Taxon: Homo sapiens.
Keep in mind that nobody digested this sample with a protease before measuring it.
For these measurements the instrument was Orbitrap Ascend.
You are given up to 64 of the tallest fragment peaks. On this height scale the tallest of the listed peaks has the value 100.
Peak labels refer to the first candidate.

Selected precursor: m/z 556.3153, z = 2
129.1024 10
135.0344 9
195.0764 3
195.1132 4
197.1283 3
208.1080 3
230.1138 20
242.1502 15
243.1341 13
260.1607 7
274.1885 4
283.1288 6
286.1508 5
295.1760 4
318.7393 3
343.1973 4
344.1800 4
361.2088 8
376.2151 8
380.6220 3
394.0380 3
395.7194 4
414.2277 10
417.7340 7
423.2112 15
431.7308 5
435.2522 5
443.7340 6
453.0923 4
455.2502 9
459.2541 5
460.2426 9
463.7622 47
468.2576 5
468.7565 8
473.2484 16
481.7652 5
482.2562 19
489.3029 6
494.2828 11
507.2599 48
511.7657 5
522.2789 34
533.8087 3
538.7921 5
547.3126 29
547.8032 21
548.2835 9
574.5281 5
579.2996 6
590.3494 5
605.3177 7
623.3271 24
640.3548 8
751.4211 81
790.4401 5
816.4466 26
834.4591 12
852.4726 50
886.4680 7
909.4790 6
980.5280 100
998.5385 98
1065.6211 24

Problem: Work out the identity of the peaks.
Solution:
y2 260.16
y3 361.21
y4 489.30
y5 590.35
b2 286.15
b3 423.21
b4 522.28
b5 623.33
b6 751.42
b6 2+ 376.22
b7 852.47
b8 980.53
y2-H2O 242.15
y2-NH3 243.13
y3-H2O 343.20
y3-NH3 344.18
b5-H2O 605.32
b7-H2O 834.46
b7-H2O 2+ 417.73
b8-H2O 2+ 481.77
b8-NH3 2+ 482.26
a4 494.28
p-H2O 2+ 547.31
p-NH3 2+ 547.80
internal TQ 230.11
internal TKTQ 459.25

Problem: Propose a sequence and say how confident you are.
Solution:
1. REHVTKTQI [confident, 99%]

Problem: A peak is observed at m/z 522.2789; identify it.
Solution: What appears at m/z 522.2789 is b4, namely the first 4 residues (REHV), charge 1+.